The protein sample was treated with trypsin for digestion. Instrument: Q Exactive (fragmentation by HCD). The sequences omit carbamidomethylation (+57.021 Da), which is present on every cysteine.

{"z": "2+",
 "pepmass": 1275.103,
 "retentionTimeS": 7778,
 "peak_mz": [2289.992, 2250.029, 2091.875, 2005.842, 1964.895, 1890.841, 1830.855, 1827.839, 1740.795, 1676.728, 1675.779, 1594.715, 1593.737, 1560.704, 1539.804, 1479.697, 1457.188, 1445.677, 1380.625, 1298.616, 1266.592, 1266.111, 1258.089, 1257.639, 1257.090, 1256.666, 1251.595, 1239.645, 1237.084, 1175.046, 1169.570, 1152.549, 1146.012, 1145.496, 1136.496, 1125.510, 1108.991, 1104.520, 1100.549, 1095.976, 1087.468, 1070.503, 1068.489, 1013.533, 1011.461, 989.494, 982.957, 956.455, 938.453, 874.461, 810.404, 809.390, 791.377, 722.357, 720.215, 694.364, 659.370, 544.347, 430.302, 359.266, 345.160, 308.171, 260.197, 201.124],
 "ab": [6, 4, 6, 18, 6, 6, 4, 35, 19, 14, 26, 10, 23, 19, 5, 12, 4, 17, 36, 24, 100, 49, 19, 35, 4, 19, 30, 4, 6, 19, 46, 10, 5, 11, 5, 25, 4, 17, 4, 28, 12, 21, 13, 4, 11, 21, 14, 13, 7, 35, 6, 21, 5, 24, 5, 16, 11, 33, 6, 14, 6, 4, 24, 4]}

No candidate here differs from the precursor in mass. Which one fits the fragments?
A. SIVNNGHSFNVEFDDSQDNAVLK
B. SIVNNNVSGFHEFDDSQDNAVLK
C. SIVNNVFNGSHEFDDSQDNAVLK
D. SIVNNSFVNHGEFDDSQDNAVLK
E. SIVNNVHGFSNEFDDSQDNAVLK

Answer: A

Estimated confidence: 99%
Interpreted peaks:
260.197  y2
359.266  y3
430.302  y4
544.347  y5
659.370  y6
874.461  y8
989.494  y9
1104.520  y10
1251.595  y11
1380.625  y12
1479.697  y13
1593.737  y14
1740.795  y15
1827.839  y16
1964.895  y17
982.957  y17++
1011.461  y18++
1068.489  y19++
2250.029  y20
1125.510  y20++
1175.046  y21++
201.124  b2
722.357  b7
809.390  b8
956.455  b9
1070.503  b10
1169.570  b11
1298.616  b12
1445.677  b13
1560.704  b14
1890.841  b17
2005.842  b18
1095.976  b20++
2289.992  b21
1145.496  b21++
791.377  b8-H2O
938.453  b9-H2O
1152.549  b11-NH3
1087.468  b20-NH3++
1136.496  b21-H2O++
694.364  a7
1266.111  precursor-H2O++
1266.592  precursor-NH3++